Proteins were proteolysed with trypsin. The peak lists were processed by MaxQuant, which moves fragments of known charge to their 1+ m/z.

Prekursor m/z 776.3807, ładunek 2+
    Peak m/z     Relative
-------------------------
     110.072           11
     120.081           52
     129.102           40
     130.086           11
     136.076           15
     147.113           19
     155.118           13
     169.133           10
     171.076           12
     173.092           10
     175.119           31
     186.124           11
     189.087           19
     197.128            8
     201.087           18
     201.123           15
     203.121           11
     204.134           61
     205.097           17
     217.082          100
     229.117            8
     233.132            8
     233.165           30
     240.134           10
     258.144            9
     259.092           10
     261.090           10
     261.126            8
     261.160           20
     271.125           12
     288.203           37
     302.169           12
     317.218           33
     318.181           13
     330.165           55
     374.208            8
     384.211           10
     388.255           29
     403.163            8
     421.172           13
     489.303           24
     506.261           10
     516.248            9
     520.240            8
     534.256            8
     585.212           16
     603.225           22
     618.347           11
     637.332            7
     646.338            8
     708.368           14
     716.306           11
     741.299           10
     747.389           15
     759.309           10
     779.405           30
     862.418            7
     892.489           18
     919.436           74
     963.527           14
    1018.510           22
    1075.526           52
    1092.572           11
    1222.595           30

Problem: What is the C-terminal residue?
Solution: That is lysine (K).

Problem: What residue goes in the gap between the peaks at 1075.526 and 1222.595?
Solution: The gap amounts to 147.069; the matching residue is phenylalanine (F) at residue mass 147.068.

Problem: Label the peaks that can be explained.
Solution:
ion	m/z
imm F	120.081
y(1)-18	129.102
y(1)-17	130.086
y(1)	147.113
int TA	173.092
y(2)-18	186.124
a(2)	189.087
int DI-28	201.123
y(2)	204.134
int FG	205.097
b(2)	217.082
int DI	229.117
int IF-28	233.165
int EE	259.092
int IF	261.160
a(3)	302.169
y(3)	317.218
int IFG	318.181
b(3)	330.165
y(4)	388.255
y(5)	489.303
a(5)	506.261
b(5)-18	516.248
b(5)	534.256
y(6)	618.347
y(7)	747.389
y(8)	862.418
y(9)	919.436
y(10)	1018.510
y(11)	1075.526
y(12)	1222.595

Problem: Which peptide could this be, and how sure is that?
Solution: TDIFGVGDEETAIGK (high)

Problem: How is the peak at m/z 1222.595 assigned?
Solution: The peak at m/z 1222.595 is assigned to y(12), which represents the last 12 residues (FGVGDEETAIGK), charge 1+.

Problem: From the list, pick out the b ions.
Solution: b2, b3 and b5.

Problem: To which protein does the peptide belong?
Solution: SFRICE_002514 (SFRICE_002514, A0A2H1VZX9, Spodoptera frugiperda), residues 579 to 593 (shared; other genes: 2).